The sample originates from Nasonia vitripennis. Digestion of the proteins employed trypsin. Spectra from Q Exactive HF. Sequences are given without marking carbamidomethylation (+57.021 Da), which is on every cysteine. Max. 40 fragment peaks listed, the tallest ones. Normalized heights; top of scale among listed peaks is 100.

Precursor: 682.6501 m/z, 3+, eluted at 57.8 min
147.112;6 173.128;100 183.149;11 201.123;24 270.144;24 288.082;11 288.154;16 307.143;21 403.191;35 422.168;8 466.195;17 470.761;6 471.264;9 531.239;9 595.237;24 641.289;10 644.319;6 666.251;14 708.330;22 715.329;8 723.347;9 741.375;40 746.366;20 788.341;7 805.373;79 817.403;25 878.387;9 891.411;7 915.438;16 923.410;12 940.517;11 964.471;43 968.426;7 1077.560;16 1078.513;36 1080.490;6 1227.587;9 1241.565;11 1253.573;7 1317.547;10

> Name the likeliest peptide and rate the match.
SLDGDLKGEYYPLEGM[Oxidation]DK
Certainty: 0.99

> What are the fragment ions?
| m/z | ion |
|---|---|
| 173.128 | a2 |
| 805.373 | y7 |
| 741.375 | y7-CH4SO |
| 403.191 | y7²⁺ |
| 595.237 | y5 |
| 201.123 | b2 |
| 466.195 | y4 |
| 288.154 | a3 |
| 915.438 | b9 |
| 923.410 | y16²⁺ |
| 288.082 | int DGD |
| 1241.565 | b11 |
| 531.239 | b10-NH3²⁺ |
| 788.341 | y7-NH3 |
| 891.411 | y16-CH4SO²⁺ |
| 147.112 | y1 |
| 644.319 | y6-CH4SO |

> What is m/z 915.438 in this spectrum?
m/z 915.438 is assigned as b9, that is, the first 9 residues (SLDGDLKGE), charge 1+.

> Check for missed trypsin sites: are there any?
1 altogether: after K7.